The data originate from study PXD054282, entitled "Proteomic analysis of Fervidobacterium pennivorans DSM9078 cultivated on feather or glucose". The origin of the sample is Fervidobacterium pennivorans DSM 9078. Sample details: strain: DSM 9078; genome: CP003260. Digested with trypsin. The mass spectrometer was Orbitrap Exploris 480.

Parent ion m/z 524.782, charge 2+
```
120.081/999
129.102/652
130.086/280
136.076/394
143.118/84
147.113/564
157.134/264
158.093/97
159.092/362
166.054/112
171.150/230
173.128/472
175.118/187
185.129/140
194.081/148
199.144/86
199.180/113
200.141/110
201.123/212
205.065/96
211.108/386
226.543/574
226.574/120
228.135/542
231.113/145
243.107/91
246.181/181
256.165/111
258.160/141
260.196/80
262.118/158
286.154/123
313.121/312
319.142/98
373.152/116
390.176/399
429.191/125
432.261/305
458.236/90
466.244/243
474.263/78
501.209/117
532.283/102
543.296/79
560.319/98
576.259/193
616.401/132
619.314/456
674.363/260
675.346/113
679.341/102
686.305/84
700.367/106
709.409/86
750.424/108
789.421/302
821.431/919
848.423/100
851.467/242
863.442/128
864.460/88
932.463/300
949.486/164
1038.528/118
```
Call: VQFNQWVK
Assignment confidence: almost certain
Chemical formula: C50H73N13O12
Explained intensity: 48%
Species: Fervidobacterium pennivorans
Termini: one end was not made by the enzyme
Fragment ions:
120.081: imm F
821.431: y6+
129.102: y1-H2O+
147.113: y1+
228.135: b2+
390.176: QFN internal
211.108: b2-NH3+
159.092: imm W
432.261: y3+
932.463: y7-NH3+
130.086: y1-NH3+
674.363: y5+
576.259: FNQW internal
246.181: y2+
949.486: y7+
429.191: NQW internal
200.141: a2+
560.319: y4+
543.296: y4-NH3+